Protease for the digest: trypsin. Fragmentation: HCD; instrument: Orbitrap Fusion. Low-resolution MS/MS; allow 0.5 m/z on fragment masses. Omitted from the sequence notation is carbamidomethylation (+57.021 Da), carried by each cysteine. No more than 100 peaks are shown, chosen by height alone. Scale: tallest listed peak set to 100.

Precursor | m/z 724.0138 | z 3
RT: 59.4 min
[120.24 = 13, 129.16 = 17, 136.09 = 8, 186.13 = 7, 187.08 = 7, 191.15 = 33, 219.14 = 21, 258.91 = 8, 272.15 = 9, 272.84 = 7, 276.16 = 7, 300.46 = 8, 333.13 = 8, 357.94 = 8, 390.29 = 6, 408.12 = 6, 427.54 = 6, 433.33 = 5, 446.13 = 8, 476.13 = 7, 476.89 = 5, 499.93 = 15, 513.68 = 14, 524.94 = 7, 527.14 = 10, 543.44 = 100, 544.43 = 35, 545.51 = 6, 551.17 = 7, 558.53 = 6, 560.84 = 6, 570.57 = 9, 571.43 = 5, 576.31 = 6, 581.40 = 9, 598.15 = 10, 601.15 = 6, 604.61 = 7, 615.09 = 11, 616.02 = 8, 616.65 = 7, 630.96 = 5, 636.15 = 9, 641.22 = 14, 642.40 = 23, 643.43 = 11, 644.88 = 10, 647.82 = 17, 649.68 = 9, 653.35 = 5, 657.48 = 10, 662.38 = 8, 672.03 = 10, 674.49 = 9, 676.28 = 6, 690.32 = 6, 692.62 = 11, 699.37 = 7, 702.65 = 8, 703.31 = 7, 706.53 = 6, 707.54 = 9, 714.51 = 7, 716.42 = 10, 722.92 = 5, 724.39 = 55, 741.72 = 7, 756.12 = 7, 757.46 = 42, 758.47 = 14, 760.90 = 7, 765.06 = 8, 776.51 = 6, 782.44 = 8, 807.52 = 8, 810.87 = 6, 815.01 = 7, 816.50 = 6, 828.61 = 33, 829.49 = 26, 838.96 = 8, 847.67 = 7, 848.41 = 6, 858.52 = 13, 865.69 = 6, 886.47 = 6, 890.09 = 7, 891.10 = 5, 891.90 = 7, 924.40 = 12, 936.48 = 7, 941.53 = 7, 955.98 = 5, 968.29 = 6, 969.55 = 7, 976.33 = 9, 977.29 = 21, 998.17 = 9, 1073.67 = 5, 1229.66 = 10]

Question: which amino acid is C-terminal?
Arginine, symbol R.

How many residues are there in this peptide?
Residue count: 20.

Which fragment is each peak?
333.13 y3 | 543.44 y5 | 272.15 y5²⁺ | 642.40 y6 | 757.46 y7 | 828.61 y8 | 941.53 y9 | 847.67 y15²⁺ | 976.33 y18²⁺ | 219.14 b2 | 276.16 b3 | 390.29 b4 | 1229.66 b11 | 672.03 b12²⁺ | 707.54 b13²⁺ | 765.06 b14²⁺ | 676.28 b7-H2O | 191.15 a2 | 120.24 imm F | 136.09 imm Y | 544.43 y5 isotope | 643.43 y6 isotope | 758.47 y7 isotope

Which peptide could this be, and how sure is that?
AFGNSGCKYDELADVPLSAR (confidence 0.99)

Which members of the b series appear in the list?
b2, b3, b4, b11, b12, b13 and b14.

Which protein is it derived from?
YARHG domain-containing protein (KEC54_14400, A0AAX3WAU8), residues 49 to 68 (not unique: other genes encoding it, 2).

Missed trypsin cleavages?
After K8; 1 in total.

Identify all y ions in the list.
y3, y5, y6, y7, y8, y9, y15 and y18.